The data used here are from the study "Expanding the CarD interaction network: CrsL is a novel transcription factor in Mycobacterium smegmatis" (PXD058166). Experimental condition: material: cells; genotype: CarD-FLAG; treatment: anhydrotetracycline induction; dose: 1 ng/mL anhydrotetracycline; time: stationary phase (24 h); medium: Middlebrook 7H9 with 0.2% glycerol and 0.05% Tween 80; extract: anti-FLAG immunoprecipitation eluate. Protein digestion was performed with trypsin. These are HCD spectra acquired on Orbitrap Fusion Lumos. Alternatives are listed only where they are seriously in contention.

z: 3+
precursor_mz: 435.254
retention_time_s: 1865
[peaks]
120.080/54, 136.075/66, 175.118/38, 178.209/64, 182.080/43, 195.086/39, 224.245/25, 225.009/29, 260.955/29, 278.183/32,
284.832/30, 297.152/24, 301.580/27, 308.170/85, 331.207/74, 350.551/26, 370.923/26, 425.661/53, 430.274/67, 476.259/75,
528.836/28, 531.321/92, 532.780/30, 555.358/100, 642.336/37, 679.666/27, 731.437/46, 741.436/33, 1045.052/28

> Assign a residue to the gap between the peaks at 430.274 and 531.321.
With a residue mass of 101.048, threonine (T) matches the gap of 101.047.

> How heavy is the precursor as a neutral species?
1302.740 Da, i.e. (m/z − 1.00728) × 3.

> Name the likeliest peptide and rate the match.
{"HGLPAPSITVGVR": 0.99}

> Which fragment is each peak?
[(175.118, "y1"), (195.086, "b2"), (308.170, "b3"), (331.207, "y3"), (430.274, "y4"), (476.259, "b5"), (531.321, "y5"), (642.336, "b7-18"), (731.437, "y7")]

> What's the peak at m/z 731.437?
What appears at m/z 731.437 is y7, namely the last 7 residues (SITVGVR), charge 1+.

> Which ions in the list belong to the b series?
b2, b3 and b5.

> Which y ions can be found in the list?
y1, y3, y4, y5 and y7.